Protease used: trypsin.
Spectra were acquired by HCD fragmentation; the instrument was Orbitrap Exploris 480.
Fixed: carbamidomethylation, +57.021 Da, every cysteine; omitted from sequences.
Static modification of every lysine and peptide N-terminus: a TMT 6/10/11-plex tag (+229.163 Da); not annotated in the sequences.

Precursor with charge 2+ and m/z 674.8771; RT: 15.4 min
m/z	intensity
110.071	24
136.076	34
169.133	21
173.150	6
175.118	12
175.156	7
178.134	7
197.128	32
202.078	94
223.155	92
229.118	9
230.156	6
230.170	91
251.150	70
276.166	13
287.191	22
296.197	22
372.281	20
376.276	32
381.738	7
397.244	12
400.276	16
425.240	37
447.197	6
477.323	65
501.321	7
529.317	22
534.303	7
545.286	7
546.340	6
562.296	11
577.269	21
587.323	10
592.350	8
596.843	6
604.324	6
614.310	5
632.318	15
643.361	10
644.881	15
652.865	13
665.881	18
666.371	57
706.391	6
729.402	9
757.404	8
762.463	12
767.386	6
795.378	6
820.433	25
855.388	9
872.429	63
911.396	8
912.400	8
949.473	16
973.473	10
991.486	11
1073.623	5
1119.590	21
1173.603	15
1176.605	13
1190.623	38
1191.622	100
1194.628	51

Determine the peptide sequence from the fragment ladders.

The uncharged mass of the precursor at m/z 674.8771 (2+) is 1347.740 Da.

The y series is read from the C-terminus and starts from water plus a proton (19.018):
y1 376.276: +357.258 = K(+229.16)
y2 477.323: +101.047 = T
y3 592.350: +115.027 = D
y4 706.391: +114.041 = N
y5 820.433: +114.042 = N
y6 949.473: +129.040 = E
Step from the final y ion to the whole peptide (MH+): 399.27 = a gap that may be A + V, or G + L/I, after taking off the terminal +229.16 (this step gives no order)

b series from the N-terminal end, starting value H+ (1.007):
b1 287.191: +286.184 = G with the terminal +229.16
b2 400.276: +113.085 = L/I
b3 529.317: +129.041 = E
b4 643.361: +114.044 = N
b5 757.404: +114.043 = N
b6 872.429: +115.025 = D
b7 973.473: +101.044 = T
Step from the last b ion to MH+ less water: 357.26 = K(+229.16)

This spectrum was matched to GIENNDTK, which has a computed mass of 1347.740 Da. Note that the steps do not separate L from I.

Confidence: 0.99
Identified fragments:
* 230.17 = intact tag
* 477.32 = y2
* 872.43 = b6
* 376.28 = y1
* 820.43 = y5
* 287.19 = b1
* 529.32 = b3
* 372.28 = a2
* 400.28 = b2
* 949.47 = y6
* 643.36 = b4
* 973.47 = b7
* 757.40 = b5
* 592.35 = y3
* 501.32 = a3
* 706.39 = y4